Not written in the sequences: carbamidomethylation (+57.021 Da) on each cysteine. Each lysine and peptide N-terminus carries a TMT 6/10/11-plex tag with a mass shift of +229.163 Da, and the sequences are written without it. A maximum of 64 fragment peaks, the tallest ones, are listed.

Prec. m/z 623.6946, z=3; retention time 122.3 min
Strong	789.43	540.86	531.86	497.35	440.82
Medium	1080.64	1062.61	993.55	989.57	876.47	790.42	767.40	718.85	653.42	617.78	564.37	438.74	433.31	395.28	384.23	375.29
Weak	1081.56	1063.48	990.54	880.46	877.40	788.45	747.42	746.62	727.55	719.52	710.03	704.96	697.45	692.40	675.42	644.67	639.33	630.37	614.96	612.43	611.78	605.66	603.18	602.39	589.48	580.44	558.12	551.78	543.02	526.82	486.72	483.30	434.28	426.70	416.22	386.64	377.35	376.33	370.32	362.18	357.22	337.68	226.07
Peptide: ADLTHLLSPQMGK [0.99]
PTMs: only the fixed ones | Chemical formula: C77[13C]8H143N19[15N]2O23S | Theoretical neutral mass: 1868.0595 Da | Precursor mass error: +1.3 ppm | Bond coverage: 10 of 12 | Source protein: Exportin-4 (XPO4, Q9C0E2) | Measured neutral mass: 1868.062 Da | Order not shown by the fragments: A1-D2, L3-T4
Identified fragments:
375.29	b5-H2O++
384.23	b5++
395.28	y5++
416.22	b2
433.31	y2
434.28	y2 13C
438.74	y6++
440.82	b6++
497.35	b7++
531.86	b8-H2O++
540.86	b8++
551.78	y8++
564.37	y3
589.48	b9++
602.39	a4
617.78	precursor-H2O+++
630.37	b4
653.42	b10++
675.42	y4-NH3
692.40	y4
718.85	b11++
727.55	y11++
747.42	b12++
767.40	b5
789.43	y5
790.42	y5 13C
876.47	y6
877.40	y6 13C
880.46	b6
989.57	y7
990.54	y7 13C
993.55	b7
1062.61	b8-H2O
1063.48	b8-H2O 13C
1080.64	b8
1081.56	b8 13C

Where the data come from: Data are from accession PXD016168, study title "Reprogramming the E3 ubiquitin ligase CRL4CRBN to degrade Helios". The sample is from Homo sapiens. Sample conditions: run type: fraction series; strain: Jurkat; material: cells; health: T-cell acute lymphoblastic leukemia cell line; time: 4 hours; tmt channels: vehicle (DMSO) x3, ALV1 1 µM, ALV2 1 µM; fraction: 1. Cleaved with trypsin. Spectra from Orbitrap Fusion Lumos, fragmentation method CID. The fragment scans are low resolution (about ±0.5 m/z).